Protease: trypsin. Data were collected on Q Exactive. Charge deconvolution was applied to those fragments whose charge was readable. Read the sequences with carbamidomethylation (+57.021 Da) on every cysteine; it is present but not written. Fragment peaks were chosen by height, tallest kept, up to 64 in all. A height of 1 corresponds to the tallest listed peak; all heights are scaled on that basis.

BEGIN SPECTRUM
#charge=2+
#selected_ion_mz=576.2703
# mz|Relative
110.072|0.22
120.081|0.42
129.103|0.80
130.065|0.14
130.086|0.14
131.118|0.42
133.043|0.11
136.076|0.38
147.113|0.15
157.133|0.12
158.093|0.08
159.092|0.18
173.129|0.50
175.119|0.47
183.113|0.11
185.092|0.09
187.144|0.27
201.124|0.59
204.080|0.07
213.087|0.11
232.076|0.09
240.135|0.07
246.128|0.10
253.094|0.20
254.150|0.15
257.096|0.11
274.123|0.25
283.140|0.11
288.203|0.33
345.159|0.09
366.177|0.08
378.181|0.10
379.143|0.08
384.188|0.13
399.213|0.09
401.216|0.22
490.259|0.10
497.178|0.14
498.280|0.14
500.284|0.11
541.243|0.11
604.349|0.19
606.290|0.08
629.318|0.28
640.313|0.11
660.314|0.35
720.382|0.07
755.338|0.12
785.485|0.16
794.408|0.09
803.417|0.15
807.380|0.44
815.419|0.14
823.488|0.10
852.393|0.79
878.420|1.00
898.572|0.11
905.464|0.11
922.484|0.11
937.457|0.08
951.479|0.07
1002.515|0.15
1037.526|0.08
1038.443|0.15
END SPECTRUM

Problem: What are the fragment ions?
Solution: y1 = 175.119, y3 = 401.216, y4 = 500.284, y5 = 660.314, y6 = 807.380, y7 = 878.420, y8 = 1038.443, b2 = 274.123, b3 = 345.159, y1-NH3 = 158.093, y3-NH3 = 384.188, a2 = 246.128, int CAF = 379.143, imm F = 120.081, imm C(cam) = 133.043

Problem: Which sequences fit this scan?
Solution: LCAFCVPER (99%)